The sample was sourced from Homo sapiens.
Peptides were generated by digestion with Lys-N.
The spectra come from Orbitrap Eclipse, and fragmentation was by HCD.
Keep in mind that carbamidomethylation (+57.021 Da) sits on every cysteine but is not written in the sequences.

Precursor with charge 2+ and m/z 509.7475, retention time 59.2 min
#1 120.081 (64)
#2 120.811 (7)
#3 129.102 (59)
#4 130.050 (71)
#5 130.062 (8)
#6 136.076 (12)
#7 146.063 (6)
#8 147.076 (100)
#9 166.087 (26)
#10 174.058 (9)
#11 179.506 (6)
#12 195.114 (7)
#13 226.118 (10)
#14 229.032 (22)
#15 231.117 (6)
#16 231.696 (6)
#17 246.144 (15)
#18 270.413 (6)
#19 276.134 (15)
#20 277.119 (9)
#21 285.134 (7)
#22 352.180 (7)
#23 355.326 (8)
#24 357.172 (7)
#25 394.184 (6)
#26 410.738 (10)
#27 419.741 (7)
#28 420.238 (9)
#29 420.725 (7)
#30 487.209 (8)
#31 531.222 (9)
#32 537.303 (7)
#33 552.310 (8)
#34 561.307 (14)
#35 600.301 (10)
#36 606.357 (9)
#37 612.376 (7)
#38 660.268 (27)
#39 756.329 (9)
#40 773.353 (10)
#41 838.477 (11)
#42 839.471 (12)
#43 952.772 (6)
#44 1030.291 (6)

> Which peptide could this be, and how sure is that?
(ac)-MDKNELVQ (0.99)

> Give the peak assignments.
147.076 → y1
130.050 → y1-17
660.268 → b5
246.144 → y2
773.353 → b6
756.329 → b6-17
531.222 → b4
174.058 → b1
146.063 → a1

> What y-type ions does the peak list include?
y1 and y2.

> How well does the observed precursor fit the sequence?
Computed m/z 509.7473, giving +0.3 ppm error.